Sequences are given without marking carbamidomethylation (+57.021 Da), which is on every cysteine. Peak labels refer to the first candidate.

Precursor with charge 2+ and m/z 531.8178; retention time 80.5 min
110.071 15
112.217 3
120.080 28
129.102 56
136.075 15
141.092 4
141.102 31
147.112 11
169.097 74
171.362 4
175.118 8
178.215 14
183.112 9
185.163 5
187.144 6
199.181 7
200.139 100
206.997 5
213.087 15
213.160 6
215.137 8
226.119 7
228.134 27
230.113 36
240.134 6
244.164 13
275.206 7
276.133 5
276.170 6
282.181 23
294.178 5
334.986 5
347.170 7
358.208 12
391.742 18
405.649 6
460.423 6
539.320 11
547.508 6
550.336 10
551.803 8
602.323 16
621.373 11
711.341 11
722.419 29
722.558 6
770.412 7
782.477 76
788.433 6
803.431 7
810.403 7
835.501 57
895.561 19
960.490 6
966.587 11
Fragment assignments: {"imm(F)": 120.08, "y1-H2O": 129.10, "y1": 147.11, "a2": 200.14, "b2": 228.13, "y2": 275.21, "internal-AFQ": 347.17, "y4": 550.34, "y5": 621.37, "y6": 722.42, "b7-H2O": 770.41, "b7": 788.43, "y7": 835.50}
Call: NILTAFQKK
Reliability: almost certain, 99%
Also possible: none close
Modifications: none
Chemical formula: C49H83N13O13
Precursor mass error: -2.1 ppm
Bonds covered: 6 of 8
Protein: Endoplasmic reticulum resident protein 29 (ERP29, P30040)
Protein's organism: Homo sapiens
Measured neutral mass: 1061.621 Da

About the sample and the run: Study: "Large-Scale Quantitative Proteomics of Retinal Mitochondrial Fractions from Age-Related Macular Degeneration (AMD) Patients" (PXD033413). Organism(s): Homo sapiens. Label-free quantitative proteomics of organelle (mitochondria)-enriched fractions of retinal pigment epithelium from human donor eyes, comparing donors without AMD (Minnesota Grading System stage 1) with donors with early AMD (stage 2). The aim is to find dysregulation of the RPE mitochondrial proteome during the transition from healthy aging to early AMD. Sample conditions: material: retinal pigment epithelium, organelle-enriched fraction; clinical group: no AMD (Minnesota Grading System stage 1). The protease used was trypsin. MS used: Orbitrap Fusion Lumos.